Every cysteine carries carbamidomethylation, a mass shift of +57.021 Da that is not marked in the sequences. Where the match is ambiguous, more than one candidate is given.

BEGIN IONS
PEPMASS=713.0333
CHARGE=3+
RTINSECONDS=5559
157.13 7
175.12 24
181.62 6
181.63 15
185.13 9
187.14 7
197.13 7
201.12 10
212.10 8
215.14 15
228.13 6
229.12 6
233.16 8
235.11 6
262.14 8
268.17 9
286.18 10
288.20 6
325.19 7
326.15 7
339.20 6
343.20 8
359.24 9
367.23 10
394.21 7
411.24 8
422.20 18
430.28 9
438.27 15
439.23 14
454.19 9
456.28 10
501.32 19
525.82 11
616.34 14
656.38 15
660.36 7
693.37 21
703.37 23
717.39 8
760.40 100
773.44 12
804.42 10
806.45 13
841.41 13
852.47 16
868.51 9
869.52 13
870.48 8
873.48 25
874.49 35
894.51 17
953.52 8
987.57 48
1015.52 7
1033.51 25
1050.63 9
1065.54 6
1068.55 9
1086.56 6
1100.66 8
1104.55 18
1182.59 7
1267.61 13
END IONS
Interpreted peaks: 157.13 [a2] | 175.12 [y1] | 185.13 [b2] | 201.12 [internal TV] | 235.11 [internal YA] | 268.17 [b3-H2O] | 286.18 [b3] | 288.20 [y2] | 343.20 [internal ATVA] | 359.24 [y3] | 367.23 [b4-H2O] | 430.28 [y4] | 438.27 [b5-H2O] | 456.28 [b5] | 501.32 [y5] | 616.34 [y6] | 703.37 [y7] | 760.40 [y8] | 841.41 [y16²⁺] | 852.47 [b9-H2O] | 870.48 [b9] | 873.48 [y9] | 1033.51 [y10] | 1086.56 [b11-H2O] | 1104.55 [y11] | 1267.61 [y12]
Interpretation: LATVAPMSVYACLGSDAAAIR
P(correct): 0.99
Modified residues: only the fixed ones; Molecular formula: C92H153N25O29S2; Calculated mass: 2136.0707 Da; Matched intensity: 49%; Bonds covered: 15 of 20; Precursor neutral mass: 2136.078 Da; Order not shown by the fragments: L1-A2, V4-A5, P6-V9

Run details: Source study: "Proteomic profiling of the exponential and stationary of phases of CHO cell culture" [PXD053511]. The biological material was derived from Cricetulus griseus. Sample conditions: strain: CHO-K1GS (non-antibody producing); material: cell pellet; medium: CD FortiCHO with 4 mM L-glutamine; treatment: cycloheximide before harvest; dose: 100 µg/ml for 5 min; time: 96 h (exponential phase). Cleaved with trypsin. The instrument was Orbitrap Eclipse, and the fragmentation method was HCD.